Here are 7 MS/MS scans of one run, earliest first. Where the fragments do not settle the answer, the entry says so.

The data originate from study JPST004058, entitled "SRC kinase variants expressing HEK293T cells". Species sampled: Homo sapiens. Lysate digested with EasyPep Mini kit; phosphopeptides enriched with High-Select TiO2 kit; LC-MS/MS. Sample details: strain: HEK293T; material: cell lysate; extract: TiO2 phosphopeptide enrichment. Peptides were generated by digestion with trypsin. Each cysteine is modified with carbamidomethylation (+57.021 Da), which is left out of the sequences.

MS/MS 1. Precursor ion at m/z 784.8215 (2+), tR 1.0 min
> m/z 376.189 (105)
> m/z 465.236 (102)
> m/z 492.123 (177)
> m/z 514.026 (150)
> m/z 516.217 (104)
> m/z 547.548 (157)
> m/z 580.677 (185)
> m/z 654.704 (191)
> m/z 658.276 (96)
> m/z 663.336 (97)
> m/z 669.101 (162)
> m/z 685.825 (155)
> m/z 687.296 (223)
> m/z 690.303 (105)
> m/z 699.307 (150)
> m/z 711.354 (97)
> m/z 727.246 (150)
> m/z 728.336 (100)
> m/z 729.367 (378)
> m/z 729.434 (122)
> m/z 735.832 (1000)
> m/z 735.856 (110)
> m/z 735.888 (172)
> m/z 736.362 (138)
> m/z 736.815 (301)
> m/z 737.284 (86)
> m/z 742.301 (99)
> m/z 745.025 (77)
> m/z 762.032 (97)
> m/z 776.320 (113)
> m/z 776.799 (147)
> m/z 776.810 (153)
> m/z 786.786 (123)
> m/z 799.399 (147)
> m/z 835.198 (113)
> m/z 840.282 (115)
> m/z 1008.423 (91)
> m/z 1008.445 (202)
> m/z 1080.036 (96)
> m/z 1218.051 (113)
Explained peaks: 376.189 is y3+; 711.354 is y6-H2O+; 729.367 is y6+; 735.832 is precursor-H3PO4++; 742.301 is b6-H3PO4+; 776.320 is precursor-NH3++; 840.282 is b6+
Sequence: TRHS[Phospho]PT[Phospho]PQQSNR
Certainty: toss-up
Could also be: T[Phospho]RHSPT[Phospho]PQQSNR (long shot)
The site of the modification is ambiguous.

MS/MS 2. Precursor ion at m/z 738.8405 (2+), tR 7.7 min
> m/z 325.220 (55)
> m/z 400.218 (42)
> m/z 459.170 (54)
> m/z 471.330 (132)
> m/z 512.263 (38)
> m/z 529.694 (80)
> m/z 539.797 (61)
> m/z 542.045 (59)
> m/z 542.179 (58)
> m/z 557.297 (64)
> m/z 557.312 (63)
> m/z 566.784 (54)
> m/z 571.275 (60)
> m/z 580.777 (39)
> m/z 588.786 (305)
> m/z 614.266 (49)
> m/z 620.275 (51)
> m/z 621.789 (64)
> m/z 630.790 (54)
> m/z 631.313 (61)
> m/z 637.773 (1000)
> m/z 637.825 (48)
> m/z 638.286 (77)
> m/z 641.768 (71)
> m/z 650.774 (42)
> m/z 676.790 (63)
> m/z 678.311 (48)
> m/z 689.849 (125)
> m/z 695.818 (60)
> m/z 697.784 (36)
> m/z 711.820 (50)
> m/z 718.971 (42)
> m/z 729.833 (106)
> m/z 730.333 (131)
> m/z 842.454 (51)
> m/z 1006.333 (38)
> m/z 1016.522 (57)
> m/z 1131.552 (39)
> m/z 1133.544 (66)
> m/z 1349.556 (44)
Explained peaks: 471.330 is y4+; 621.789 is y10-H2O++; 630.790 is y10++; 689.849 is precursor-H3PO4++; 729.833 is precursor-H2O++; 730.333 is precursor-NH3++; 842.454 is y6+; 1006.333 is b8+; 1016.522 is y8+; 1131.552 is y9+
Sequence: SEEDSSY[Phospho]KPVKK
Certainty: very likely
Modifications: phosphorylation on Y7 | Theoretical neutral mass: 1475.6545 Da | Error: +8.1 ppm | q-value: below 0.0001 | Order taken from the database: S1-E2, Y7-K8, P9-K12

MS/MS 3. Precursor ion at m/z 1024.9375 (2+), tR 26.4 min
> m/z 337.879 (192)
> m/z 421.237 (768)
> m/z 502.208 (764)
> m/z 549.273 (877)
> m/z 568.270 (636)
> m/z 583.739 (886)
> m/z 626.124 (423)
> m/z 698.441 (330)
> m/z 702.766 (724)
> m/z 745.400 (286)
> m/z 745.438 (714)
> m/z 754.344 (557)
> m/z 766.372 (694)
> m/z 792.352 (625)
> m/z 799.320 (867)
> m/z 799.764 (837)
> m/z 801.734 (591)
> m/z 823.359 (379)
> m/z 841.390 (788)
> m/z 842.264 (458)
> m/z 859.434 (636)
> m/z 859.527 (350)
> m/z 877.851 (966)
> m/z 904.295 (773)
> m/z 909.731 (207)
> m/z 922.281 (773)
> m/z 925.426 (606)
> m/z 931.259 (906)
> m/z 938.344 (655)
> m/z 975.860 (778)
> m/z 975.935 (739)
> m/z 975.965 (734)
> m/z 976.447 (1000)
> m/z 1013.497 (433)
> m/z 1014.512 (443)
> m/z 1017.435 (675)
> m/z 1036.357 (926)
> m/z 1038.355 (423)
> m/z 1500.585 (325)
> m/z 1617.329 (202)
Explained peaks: 549.273 is y4+; 568.270 is b5+; 745.400 is y6+; 754.344 is b7+; 823.359 is b8-H3PO4+; 859.434 is y7+; 975.935 is precursor-H3PO4++; 1013.497 is y9+; 1036.357 is b9+; 1500.585 is b14+
Sequence: HITSEADS[Phospho]DPGNPVELCK
Certainty: very likely
Modifications: phosphorylation on S8 | Theoretical neutral mass: 2047.8558 Da | Error: +2.3 ppm | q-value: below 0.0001 | Order taken from the database: H1-E5, A6-D7, S8-D9, P10-G11, P13-V14, E15-K18

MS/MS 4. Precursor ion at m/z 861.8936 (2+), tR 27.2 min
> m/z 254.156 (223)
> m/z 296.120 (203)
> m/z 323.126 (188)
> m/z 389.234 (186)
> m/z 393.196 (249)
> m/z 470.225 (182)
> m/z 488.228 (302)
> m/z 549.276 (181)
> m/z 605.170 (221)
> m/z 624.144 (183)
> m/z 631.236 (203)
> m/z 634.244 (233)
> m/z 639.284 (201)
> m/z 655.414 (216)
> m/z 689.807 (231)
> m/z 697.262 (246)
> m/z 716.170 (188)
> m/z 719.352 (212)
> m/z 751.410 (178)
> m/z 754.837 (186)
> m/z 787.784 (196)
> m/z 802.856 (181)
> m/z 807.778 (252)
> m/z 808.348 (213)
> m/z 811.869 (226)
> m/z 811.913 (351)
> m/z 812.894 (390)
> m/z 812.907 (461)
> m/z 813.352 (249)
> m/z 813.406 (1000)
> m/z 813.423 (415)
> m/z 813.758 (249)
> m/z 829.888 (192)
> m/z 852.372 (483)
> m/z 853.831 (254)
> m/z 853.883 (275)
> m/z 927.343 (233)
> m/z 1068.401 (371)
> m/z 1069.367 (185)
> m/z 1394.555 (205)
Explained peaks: 254.156 is b2+; 389.234 is y3+; 812.907 is precursor-H3PO4++; 829.888 is precursor-CH4SO++
Sequence: RPS[Phospho]PDEPM[Oxidation]TNLELK
Certainty: long shot
Could also be: RPSPDEPM[Oxidation]T[Phospho]NLELK (long shot)
The site of the modification is ambiguous.

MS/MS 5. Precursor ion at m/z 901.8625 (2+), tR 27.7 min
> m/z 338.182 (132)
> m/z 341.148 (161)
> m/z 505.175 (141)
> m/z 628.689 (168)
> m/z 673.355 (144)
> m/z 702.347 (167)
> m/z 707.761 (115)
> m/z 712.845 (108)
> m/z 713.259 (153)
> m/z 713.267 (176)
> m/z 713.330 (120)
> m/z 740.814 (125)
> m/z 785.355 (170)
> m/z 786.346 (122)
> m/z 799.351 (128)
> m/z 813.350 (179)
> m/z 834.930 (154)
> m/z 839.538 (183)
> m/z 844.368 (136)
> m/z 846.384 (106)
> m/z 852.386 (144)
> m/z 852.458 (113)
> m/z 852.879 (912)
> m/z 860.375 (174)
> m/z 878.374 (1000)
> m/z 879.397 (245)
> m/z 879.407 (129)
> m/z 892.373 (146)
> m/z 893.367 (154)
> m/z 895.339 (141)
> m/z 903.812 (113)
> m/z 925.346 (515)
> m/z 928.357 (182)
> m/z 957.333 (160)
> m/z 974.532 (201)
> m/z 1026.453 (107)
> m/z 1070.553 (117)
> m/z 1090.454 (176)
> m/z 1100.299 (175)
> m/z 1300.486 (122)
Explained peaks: 338.182 is y2+; 713.267 is b5+; 852.879 is precursor-H3PO4++; 860.375 is y6-H2O+; 878.374 is y6+; 925.346 is b7+; 1090.454 is y8+
Sequence: Y[Phospho]RSPEPDPY[Phospho]LSYR
Certainty: long shot
Could also be: YRS[Phospho]PEPDPY[Phospho]LSYR (long shot); YRS[Phospho]PEPDPYLSY[Phospho]R (long shot); Y[Phospho]RSPEPDPYLSY[Phospho]R (long shot)
The site of the modification is ambiguous.

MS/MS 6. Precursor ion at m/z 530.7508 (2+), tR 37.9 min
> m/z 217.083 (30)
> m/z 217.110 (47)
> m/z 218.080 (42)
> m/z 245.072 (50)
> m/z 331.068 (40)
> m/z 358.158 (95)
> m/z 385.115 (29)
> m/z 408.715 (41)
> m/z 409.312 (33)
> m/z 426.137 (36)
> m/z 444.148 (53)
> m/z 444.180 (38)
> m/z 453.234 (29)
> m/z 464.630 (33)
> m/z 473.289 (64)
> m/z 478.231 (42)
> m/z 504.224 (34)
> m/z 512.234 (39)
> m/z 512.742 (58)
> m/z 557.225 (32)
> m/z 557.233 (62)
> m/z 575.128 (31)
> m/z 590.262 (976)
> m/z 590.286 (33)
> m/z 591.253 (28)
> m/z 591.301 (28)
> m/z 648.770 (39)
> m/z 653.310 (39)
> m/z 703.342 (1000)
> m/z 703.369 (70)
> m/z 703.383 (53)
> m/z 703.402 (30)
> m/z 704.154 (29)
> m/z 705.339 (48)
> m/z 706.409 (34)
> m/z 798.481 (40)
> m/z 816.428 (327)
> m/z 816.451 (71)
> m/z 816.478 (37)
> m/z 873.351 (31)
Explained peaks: 217.083 is a2+; 331.068 is internal-SY[Phospho]; 358.158 is b3+; 408.715 is y6++; 453.234 is b4-H2O+; 557.233 is internal-LLSY[Phospho]; 590.262 is y4+; 703.342 is y5+; 816.428 is y6+
Sequence: DELLSY[Phospho]IK
Certainty: likely

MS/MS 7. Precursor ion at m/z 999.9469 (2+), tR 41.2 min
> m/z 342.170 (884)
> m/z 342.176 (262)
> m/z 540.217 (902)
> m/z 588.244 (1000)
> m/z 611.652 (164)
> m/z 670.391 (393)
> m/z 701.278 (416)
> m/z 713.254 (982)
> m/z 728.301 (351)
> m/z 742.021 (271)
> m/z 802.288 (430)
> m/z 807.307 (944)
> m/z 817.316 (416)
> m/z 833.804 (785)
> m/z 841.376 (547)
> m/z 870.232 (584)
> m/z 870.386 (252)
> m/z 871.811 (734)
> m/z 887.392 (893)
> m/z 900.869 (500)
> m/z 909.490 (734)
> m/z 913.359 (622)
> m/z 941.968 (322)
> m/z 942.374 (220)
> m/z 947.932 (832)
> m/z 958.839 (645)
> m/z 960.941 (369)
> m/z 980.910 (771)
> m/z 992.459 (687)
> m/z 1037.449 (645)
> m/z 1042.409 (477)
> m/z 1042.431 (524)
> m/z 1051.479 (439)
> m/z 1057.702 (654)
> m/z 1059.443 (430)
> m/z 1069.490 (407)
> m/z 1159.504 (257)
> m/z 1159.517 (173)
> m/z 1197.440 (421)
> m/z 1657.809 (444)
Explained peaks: 342.176 is b3+; 540.217 is y4+; 588.244 is b5+; 728.301 is y6+; 817.316 is b7+; 841.376 is y7+; 913.359 is b8-NH3+; 1042.409 is b9-NH3+; 1051.479 is y9-H2O+; 1059.443 is b9+; 1069.490 is y9+
Sequence: NINMDNDLEVLTSS[Phospho]PTR
Certainty: likely
Could also be: NINMDNDLEVLTSSPT[Phospho]R (long shot); NINMDNDLEVLTS[Phospho]SPTR (long shot)
The site of the modification is ambiguous.